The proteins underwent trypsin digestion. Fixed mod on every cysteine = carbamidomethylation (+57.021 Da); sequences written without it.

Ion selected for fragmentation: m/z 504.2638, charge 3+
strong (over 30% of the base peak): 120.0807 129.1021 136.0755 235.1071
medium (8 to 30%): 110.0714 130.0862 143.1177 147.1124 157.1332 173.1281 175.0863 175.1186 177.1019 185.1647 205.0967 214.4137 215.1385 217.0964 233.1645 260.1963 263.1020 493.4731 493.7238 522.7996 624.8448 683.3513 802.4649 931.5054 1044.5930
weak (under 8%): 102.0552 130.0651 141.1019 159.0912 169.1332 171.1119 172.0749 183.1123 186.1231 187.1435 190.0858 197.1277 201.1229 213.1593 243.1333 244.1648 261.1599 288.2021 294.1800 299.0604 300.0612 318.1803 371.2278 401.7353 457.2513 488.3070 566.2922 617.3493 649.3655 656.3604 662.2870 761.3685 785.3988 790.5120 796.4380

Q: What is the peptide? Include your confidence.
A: DFGFLEGKEVELK
How sure: very strong, 99%
Other contenders: none in contention

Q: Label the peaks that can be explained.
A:
ion	m/z
imm(E)	102.0552
imm(F)	120.0807
y1-H2O	129.1021
y1-NH3	130.0862
y1	147.1124
int(FG-CO)	177.1019
int(GK)	186.1231
int(FG)	205.0967
int(LE-CO)	215.1385
int(FL-CO)	233.1645
a2	235.1071
int(LE)	243.1333
y2	260.1963
int(FL)	261.1599
b2	263.1020
int(GFL)	318.1803
y3-H2O	371.2278
y7²⁺	401.7353
y8-H2O²⁺	457.2513
y4	488.3070
y9²⁺	522.7996
y5	617.3493
y11²⁺	624.8448
y7	802.4649
y8	931.5054
y9	1044.5930